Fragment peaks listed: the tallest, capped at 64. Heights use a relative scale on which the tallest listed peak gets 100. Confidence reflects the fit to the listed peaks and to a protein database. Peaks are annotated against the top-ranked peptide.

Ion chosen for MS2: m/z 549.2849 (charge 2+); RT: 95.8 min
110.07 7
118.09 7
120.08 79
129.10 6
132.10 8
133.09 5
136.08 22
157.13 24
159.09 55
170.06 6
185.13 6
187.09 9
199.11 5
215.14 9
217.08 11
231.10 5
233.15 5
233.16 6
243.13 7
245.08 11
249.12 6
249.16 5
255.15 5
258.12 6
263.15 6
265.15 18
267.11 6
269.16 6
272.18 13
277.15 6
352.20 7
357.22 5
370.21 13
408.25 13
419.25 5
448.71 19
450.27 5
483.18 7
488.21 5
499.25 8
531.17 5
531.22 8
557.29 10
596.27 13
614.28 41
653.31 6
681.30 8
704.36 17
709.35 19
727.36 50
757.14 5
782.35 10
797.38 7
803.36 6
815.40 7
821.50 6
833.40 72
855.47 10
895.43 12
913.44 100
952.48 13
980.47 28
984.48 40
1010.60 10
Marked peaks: y1 +L at 132.10, y2 +T at 233.15, y3 +H at 370.21, y4 +E at 499.25, y5 +D at 614.28, y6 +L at 727.36, y7 +W at 913.44, y8 +A at 984.48, b2 +LA at 185.13, y2-H2O at 215.14, y3-H2O at 352.20, y5-H2O at 596.27, y6-H2O at 709.35, y7-H2O at 895.43, a2 at 157.13, DE-CO internal at 217.08, DE internal at 245.08, AW internal at 258.12, EH internal at 267.11, DEHT internal at 483.18, imm. H at 110.07, imm. W at 159.09
Putative IDs:
* LAWLDEHTL - 99%
Mods: none
Monoisotopic mass: 1096.5553 Da
Mass error: -0.1 ppm
Matched intensity: 48%
From protein: WD repeat-containing protein 1 (WDR1, O75083)
Organism: Homo sapiens
Residues the ladder does not order: none

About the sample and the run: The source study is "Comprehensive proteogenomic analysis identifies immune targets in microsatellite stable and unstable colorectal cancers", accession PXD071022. The sample comes from Homo sapiens. The sample: material: primary tumor tissue (rectum); clinical group: rectum adenocarcinoma; extract: HLA class I peptides (W6/32 immunoprecipitation). The spectra come from peptides that were not subjected to protease digestion. Measured on Orbitrap Ascend.